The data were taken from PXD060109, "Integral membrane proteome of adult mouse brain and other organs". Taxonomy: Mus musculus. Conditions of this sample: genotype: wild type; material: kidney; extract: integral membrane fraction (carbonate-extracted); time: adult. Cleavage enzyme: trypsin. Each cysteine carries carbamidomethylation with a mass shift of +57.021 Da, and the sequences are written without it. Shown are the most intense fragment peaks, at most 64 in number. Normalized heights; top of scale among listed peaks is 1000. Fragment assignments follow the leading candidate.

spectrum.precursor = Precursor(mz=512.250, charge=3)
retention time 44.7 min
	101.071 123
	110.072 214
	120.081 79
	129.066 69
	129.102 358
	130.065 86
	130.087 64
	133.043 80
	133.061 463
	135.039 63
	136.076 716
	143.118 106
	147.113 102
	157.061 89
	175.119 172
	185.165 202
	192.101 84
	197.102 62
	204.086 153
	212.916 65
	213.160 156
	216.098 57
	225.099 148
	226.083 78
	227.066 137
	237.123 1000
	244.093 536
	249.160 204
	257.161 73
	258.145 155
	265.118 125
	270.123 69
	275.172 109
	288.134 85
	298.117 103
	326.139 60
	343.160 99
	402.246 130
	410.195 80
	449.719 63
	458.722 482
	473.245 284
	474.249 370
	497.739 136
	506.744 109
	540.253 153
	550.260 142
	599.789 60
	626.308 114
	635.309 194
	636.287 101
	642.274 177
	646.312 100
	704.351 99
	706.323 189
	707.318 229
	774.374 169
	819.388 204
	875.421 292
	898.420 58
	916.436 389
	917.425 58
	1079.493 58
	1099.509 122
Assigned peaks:
- y1 +K, 147.113
- y2 +Q, 275.172
- y6, 704.351
- y7 +D, 819.388
- y7^2+, 410.195
- y8 +P, 916.436
- y8^2+, 458.722
- y9 +Y, 1079.493
- y9^2+, 540.253
- b2 +DQ, 244.093
- b3 +V, 343.160
- y1-H2O, 129.102
- y1-NH3, 130.087
- y2-H2O, 257.161
- y2-NH3, 258.145
- y8-H2O, 898.420
- y8-H2O^2+, 449.719
- b2-H2O, 226.083
- b2-NH3, 227.066
- a2, 216.098
- int PDGKED, 642.274
- immonium Q, 101.071
- immonium Y, 136.076
Match: DQVIYPDGKEDQK
Conf.: confident, 99%
Modified residues: none; Elemental formula: C66H103N17O25; Bonds covered: 8 of 12; Organism: Mus musculus; Stretches of unproven order: D1-Q2, G8-D11